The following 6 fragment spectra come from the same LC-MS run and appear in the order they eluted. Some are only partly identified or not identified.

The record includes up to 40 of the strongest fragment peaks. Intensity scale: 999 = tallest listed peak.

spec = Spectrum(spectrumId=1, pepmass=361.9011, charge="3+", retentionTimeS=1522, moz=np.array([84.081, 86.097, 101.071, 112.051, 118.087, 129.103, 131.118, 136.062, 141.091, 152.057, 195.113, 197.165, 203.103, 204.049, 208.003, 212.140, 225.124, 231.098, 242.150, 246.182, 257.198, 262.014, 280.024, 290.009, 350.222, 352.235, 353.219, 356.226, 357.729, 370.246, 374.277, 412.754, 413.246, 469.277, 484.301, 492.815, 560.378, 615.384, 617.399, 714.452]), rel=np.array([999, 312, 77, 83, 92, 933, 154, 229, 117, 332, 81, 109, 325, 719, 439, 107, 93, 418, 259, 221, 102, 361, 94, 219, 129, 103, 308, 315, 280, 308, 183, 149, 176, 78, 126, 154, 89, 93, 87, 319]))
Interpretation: KLQPGSVKKV (very high)
Modifications: none
Matched intensity: 42%
Peak identities:
84.08  imm. K-NH3
714.45  y(7)+
356.23  parent-NH3+++
86.10  imm. L/I
370.25  b(3)+
353.22  b(3)-NH3+
357.73  y(7)++
246.18  y(2)+
374.28  y(3)+
413.25  y(8)-NH3++
412.75  y(8)-H2O++
352.24  b(3)-H2O+
118.09  y(1)+
560.38  y(5)+
617.40  y(6)+
469.28  internal PGSVK
101.07  imm. Q

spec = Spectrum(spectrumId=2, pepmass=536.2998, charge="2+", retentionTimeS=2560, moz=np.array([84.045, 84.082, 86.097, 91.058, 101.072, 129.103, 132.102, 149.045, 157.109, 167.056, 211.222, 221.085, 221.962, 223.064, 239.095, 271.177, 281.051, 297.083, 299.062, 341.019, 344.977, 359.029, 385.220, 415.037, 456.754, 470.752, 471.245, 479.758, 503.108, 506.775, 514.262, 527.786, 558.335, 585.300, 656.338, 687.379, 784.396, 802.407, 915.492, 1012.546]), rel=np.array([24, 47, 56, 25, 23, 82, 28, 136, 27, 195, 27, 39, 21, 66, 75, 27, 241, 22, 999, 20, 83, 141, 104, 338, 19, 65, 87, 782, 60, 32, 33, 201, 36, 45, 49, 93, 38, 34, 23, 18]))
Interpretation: unknown

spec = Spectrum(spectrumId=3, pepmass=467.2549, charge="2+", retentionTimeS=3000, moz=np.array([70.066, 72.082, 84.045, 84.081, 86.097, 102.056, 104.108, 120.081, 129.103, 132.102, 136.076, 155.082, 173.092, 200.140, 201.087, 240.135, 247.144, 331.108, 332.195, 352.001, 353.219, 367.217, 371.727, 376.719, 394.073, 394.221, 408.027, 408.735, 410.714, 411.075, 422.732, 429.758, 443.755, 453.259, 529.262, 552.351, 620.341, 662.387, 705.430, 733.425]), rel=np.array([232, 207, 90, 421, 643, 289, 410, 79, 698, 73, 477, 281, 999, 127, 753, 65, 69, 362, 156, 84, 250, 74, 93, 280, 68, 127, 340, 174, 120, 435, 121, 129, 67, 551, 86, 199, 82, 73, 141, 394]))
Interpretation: AEAKSMLAI (moderate)
Peak identities:
173.09  a(2)+
201.09  b(2)+
86.10  imm. L/I
84.08  imm. K-NH3
733.43  y(7)+
102.06  imm. E
422.73  y(8)-H2O++
84.05  imm. E-H2O
367.22  y(7)++
132.10  y(1)+
662.39  y(6)+

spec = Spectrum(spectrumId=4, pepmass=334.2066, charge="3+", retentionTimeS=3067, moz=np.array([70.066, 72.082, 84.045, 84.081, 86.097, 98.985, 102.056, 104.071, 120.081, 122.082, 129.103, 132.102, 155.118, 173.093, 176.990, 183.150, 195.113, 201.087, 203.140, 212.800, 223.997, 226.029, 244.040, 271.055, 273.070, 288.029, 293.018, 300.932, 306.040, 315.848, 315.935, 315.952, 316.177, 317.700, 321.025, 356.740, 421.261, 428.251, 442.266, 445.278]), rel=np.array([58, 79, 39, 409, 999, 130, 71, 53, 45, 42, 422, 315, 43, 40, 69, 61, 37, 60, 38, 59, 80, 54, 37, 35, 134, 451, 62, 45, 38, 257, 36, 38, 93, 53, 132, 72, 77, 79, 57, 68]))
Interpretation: KVAEKLEAL (high)
Modifications: none
Matched intensity: 42%
Peak identities:
86.10  imm. L/I
84.08  imm. K-NH3
132.10  y(1)+
72.08  imm. V
428.25  b(4)+
102.06  imm. E
442.27  internal AEKL
84.05  imm. E-H2O
203.14  y(2)+

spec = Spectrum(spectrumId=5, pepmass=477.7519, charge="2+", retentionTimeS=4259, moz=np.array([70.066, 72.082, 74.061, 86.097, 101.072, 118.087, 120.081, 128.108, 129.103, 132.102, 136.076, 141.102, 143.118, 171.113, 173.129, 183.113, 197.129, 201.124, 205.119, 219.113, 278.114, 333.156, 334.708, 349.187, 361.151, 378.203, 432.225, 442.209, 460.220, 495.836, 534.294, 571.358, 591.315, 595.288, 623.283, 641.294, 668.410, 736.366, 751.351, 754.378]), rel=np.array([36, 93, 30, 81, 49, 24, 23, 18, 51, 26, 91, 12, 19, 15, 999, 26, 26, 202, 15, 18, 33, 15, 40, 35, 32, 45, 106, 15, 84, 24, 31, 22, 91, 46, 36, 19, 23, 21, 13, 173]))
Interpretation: SLCVGLYSL (high)
Peak identities:
173.13  a(2)+
201.12  b(2)+
754.38  y(7)+
432.23  a(5)+
72.08  imm. V
136.08  imm. Y
460.22  b(5)+
86.10  imm. L/I
534.29  y(5)-H2O+
183.11  b(2)-H2O+
132.10  y(1)+
736.37  b(7)+
143.12  internal GL-CO
442.21  b(5)-H2O+
171.11  internal GL

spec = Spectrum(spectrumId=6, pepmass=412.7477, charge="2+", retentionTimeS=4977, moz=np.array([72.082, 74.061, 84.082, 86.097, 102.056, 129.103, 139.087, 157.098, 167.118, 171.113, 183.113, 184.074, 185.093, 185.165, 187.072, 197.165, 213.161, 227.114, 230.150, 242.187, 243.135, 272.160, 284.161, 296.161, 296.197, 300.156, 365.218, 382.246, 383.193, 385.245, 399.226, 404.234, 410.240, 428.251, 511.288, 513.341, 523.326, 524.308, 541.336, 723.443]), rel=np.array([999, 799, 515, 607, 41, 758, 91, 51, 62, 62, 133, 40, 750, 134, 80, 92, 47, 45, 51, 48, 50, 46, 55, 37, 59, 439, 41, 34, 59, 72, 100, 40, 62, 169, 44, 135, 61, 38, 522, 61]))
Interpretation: PSVLGVGPV (moderate)
Peak identities:
72.08  imm. V
185.09  b(2)+
86.10  imm. L/I
541.34  y(6)+
428.25  y(5)+
185.17  internal VL-CO
171.11  internal LG
284.16  b(3)+
157.10  a(2)+
213.16  internal VL
272.16  y(3)+
404.23  parent-NH3++

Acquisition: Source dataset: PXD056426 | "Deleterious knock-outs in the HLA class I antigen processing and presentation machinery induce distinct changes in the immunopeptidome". Taxonomy: Homo sapiens. The sample: strain: HAP1; material: cultured cells; extract: HLA class I immunopeptides (W6/32 immunoprecipitation). No enzymatic digestion preceded the measurement of these peptides. Which instrument and fragmentation? Q Exactive HF and HCD.